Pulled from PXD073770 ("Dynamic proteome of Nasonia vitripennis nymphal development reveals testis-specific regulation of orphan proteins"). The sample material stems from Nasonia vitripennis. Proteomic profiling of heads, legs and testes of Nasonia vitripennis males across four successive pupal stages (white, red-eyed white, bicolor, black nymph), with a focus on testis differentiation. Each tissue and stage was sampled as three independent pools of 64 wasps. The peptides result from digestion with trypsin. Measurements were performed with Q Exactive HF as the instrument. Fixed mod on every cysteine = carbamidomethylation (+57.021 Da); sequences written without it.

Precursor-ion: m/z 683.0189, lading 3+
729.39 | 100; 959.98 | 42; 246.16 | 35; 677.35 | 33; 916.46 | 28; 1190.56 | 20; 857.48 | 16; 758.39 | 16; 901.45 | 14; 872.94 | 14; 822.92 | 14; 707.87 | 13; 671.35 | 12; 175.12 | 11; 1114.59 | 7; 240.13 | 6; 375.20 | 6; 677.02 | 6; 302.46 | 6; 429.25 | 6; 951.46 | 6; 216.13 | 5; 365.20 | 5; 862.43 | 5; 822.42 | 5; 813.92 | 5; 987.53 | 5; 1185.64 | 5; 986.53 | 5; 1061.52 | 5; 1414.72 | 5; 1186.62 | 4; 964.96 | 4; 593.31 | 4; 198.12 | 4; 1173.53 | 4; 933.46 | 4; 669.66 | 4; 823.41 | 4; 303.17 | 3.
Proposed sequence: KSSTQTTQAQEKPKEEAR (confidence 99%)
Precursor mass error: +0.3 ppm | Explained intensity: 89% | Species: Nasonia vitripennis | Precursor neutral mass: 2046.035 Da | Order not fixed by the main ion series: T7-Q8, P13-E15
Identified fragments:
729.39 | 100 = y6; 959.98 | 42 = y17^2; 246.16 | 35 = y2; 677.35 | 33 = parent-NH3^3; 916.46 | 28 = y16^2; 1190.56 | 20 = b11; 857.48 | 16 = y7; 758.39 | 16 = y13^2; 901.45 | 14 = b16^2; 872.94 | 14 = y15^2; 822.92 | 14 = ?; 707.87 | 13 = y12^2; 671.35 | 12 = ?; 175.12 | 11 = y1; 1114.59 | 7 = y9; 240.13 | 6 = ?; 375.20 | 6 = y3; 677.02 | 6 = parent-H2O^3; 302.46 | 6 = ?; 429.25 | 6 = y7^2; 951.46 | 6 = y17-NH3^2; 216.13 | 5 = b2; 365.20 | 5 = y6^2; 862.43 | 5 = b8; 822.42 | 5 = y14^2; 813.92 | 5 = y14-NH3^2; 987.53 | 5 = y8 isotope; 1185.64 | 5 = y10; 986.53 | 5 = y8; 1061.52 | 5 = b10; 1414.72 | 5 = y12; 1186.62 | 4 = ?; 964.96 | 4 = ?; 593.31 | 4 = y10^2; 198.12 | 4 = b2-H2O; 1173.53 | 4 = b11-NH3; 933.46 | 4 = b9; 669.66 | 4 = ?; 823.41 | 4 = ?; 303.17 | 3 = b3.